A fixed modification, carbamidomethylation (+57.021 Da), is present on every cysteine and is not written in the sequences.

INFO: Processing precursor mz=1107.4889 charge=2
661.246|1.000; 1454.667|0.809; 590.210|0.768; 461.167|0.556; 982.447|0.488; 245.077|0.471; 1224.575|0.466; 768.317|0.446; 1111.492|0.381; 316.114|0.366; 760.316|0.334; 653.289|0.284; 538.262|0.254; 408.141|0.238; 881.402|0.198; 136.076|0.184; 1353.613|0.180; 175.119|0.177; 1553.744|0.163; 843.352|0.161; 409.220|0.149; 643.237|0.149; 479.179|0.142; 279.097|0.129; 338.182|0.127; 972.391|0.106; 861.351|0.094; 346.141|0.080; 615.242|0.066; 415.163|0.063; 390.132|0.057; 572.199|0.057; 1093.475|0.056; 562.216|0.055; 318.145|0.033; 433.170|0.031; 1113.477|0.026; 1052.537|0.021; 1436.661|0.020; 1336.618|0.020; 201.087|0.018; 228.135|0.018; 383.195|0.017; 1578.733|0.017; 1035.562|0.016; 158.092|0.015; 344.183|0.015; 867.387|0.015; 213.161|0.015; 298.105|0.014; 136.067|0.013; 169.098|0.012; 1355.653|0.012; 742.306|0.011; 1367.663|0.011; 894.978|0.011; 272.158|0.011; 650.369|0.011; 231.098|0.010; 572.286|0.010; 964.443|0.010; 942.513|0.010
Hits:
1. [-17.0265]-QAYDEAVTELETLDDEAYR	99%
Molecular formula: C95H140N22O39
Calculated mass: 2212.9648 Da
Precursor error: -0.7 ppm
Intensity explained: 95%
Bond coverage: 16 of 18
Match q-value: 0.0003
Protein match: 14-3-3-like protein, putative (Tb11.01.1290, Q383X6)
Residues: 221-239
Measured neutral mass: 2212.963 Da
Fragment assignments:
661.246|1.000 = b6; 1454.667|0.809 = y12; 590.210|0.768 = b5; 461.167|0.556 = b4; 982.447|0.488 = y8; 245.077|0.471 = internal-DE; 1224.575|0.466 = y10; 768.317|0.446 = y6; 1111.492|0.381 = y9; 316.114|0.366 = internal-DEA; 760.316|0.334 = b7; 653.289|0.284 = y5; 538.262|0.254 = y4; 408.141|0.238 = internal-YDE; 881.402|0.198 = y7; 136.076|0.184 = imm Y; 1353.613|0.180 = y11; 175.119|0.177 = y1; 1553.744|0.163 = y13; 843.352|0.161 = b8-H2O; 409.220|0.149 = y3; 643.237|0.149 = b6-H2O; 479.179|0.142 = internal-AYDE; 279.097|0.129 = internal-YD; 338.182|0.127 = y2; 972.391|0.106 = b9-H2O; 861.351|0.094 = none; 346.141|0.080 = b3; 615.242|0.066 = none; 415.163|0.063 = none; 390.132|0.057 = internal-YDE-H2O; 572.199|0.057 = b5-H2O; 1093.475|0.056 = y9-H2O; 562.216|0.055 = a5; 318.145|0.033 = a3; 433.170|0.031 = a4; 1113.477|0.026 = none; 1052.537|0.021 = none; 1436.661|0.020 = y12-H2O; 1336.618|0.020 = none; 201.087|0.018 = internal-EA; 228.135|0.018 = none; 383.195|0.017 = none; 1578.733|0.017 = none; 1035.562|0.016 = none; 158.092|0.015 = y1-NH3; 344.183|0.015 = internal-TEL; 867.387|0.015 = none; 213.161|0.015 = none; 298.105|0.014 = internal-DEA-H2O; 136.067|0.013 = none; 169.098|0.012 = none; 1355.653|0.012 = none; 742.306|0.011 = b7-H2O; 1367.663|0.011 = none; 894.978|0.011 = none; 272.158|0.011 = none; 650.369|0.011 = none; 231.098|0.010 = internal-TE; 572.286|0.010 = none; 964.443|0.010 = y8-H2O; 942.513|0.010 = none

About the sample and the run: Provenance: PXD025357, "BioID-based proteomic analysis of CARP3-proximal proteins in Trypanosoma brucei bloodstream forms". The sample comes from Trypanosoma brucei. The sample: material: cells; time: bloodstream form. Digestion: trypsin. Run on Q Exactive. Charge deconvolution was applied to those fragments whose charge was readable.